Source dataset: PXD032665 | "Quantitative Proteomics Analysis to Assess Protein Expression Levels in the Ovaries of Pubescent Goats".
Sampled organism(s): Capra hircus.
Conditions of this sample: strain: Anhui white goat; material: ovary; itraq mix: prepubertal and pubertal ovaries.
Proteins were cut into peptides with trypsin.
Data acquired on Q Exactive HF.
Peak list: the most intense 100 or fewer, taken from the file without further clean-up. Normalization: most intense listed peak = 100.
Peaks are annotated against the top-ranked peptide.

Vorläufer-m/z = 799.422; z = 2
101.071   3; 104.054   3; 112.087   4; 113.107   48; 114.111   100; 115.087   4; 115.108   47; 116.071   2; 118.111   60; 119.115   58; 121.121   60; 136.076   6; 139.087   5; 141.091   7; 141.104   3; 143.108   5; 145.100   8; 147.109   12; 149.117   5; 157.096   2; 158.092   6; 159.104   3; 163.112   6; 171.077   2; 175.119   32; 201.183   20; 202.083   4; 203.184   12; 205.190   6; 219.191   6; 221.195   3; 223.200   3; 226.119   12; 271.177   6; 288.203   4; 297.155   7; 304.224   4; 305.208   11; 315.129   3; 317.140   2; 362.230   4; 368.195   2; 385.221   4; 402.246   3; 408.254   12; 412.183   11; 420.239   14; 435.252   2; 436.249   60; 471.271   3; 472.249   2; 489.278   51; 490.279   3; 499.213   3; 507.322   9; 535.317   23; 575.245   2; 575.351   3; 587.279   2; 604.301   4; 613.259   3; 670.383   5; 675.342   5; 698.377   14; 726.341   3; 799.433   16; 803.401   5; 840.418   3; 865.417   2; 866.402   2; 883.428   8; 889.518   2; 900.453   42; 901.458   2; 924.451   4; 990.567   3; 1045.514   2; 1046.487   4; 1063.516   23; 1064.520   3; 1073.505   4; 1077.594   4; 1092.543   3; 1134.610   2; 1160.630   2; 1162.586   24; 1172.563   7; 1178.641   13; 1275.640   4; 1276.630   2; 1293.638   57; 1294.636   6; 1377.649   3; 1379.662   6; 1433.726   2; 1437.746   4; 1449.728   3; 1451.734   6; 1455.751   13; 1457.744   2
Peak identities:
101.071: Q immonium
104.054: M immonium
112.087: R-17 immonium
113.107: reporter ion
114.111: reporter ion
115.108: reporter ion
118.111: reporter ion
119.115: reporter ion
121.121: reporter ion
136.076: Y immonium
158.092: y1-17
175.119: y1
202.083: int. SN
226.119: int. PQ
271.177: y2-17
288.203: y2
297.155: int. PQA
315.129: int. QAD
385.221: y3-17
402.246: y3
408.254: a1
412.183: int. PQAD
436.249: b1
471.271: y4-18
472.249: y4-17
489.278: y4
490.279: y4 13C
499.213: int. PQADS
507.322: a2
535.317: b2
587.279: y5-17
604.301: y5
613.259: int. PQADSN
670.383: a3
675.342: y6
698.377: b3
803.401: y7
883.428: y8-17
900.453: y8
901.458: y8 13C
1045.514: y9-18
1046.487: y9-17
1063.516: y9
1064.520: y9 13C
1092.543: b7-17
1162.586: y10
Possible sequences: {"(itraq8)-MVYPQADSNLR": "90%"}
Modifications: an iTRAQ 8-plex tag on the N-terminus; Molecular formula: C62[13C]7H112N19[15N]O21S; Calculated mass: 1596.8237 Da; Bonds covered: 10 of 10; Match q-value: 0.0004